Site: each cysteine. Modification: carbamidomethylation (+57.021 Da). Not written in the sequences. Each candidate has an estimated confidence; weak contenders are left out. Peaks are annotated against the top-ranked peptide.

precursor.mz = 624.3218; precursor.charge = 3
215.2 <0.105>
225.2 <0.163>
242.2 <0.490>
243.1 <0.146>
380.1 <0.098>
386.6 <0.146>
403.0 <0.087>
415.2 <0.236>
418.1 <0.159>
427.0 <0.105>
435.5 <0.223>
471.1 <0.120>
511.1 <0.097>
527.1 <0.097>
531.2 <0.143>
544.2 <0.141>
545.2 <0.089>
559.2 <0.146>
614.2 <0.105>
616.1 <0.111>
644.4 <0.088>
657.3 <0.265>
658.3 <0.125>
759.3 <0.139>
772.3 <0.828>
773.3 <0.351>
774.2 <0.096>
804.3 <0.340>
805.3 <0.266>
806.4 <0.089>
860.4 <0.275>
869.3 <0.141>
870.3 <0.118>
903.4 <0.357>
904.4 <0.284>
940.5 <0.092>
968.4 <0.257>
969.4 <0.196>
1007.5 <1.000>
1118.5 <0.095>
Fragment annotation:
| m/z | ion |
|---|---|
| 415.2 | y3 |
| 544.2 | y4 |
| 804.3 | y6 |
| 903.4 | y7 |
| 772.3 | b7 |
| 386.6 | b7^2+ |
| 869.3 | b8 |
| 435.5 | b8^2+ |
| 968.4 | b9 |
| 657.3 | y5 or b6 |
| 773.3 | b7 isotope |
| 969.4 | b9 isotope |
Best hit: SAIRDNDPVVFLEHMK (90%)
Mods: none | Chemical formula: C82H131N23O25S | Mass error: +1.5 ppm | Backbone bonds with an ion: 6 of 15 | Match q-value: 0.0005 | Protein: Pyruvate dehydrogenase E1 component subunit beta (pdhB, P21882) | Protein positions: 160-175 | Protein's organism: Bacillus subtilis | Order not shown by the fragments: S1-D7, F11-L12, H14-K16

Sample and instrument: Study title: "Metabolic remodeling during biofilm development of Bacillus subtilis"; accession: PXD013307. The specimen is from Bacillus subtilis subsp. subtilis NCIB 3610 = ATCC 6051 = DSM 10. Sample conditions: strain: NCIB 3610; material: pellicle biofilm cells; time: 32 h. Proteins were cut into peptides with trypsin. Note that fragmentation was by HCD. Low-resolution MS/MS; allow 0.5 m/z on fragment masses.